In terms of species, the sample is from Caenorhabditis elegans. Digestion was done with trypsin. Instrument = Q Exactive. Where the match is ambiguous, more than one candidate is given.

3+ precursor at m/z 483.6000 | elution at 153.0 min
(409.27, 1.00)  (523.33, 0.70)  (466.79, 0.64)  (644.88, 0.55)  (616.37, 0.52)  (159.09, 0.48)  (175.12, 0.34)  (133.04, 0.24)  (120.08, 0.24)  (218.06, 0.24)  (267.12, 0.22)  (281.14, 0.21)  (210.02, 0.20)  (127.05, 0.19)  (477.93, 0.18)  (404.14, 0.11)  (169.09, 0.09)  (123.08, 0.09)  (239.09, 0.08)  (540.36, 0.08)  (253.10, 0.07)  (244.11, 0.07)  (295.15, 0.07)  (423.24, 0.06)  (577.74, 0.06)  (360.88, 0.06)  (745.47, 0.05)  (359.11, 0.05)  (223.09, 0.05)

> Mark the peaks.
175.12	y1+
409.27	y6++
466.79	y7++
523.33	y8++
616.37	y9++
644.88	y10++
218.06	b2+
404.14	b3+
540.36	y4-NH3+
133.04	a1+
244.11	internal-GW
120.08	imm F
159.09	imm W

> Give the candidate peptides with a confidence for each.
C[+57.0215]GWIDLFLLRR (very high, 99%)

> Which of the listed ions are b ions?
b2 and b3.

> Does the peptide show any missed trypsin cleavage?
Yes; the enzyme missed 1, after R10.

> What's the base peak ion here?
m/z 409.27 is labelled y6++, which refers to the last 6 residues (LFLLRR), charge 2+.

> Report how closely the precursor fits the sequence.
Error in ppm: +1.6 (calculated m/z 483.5992).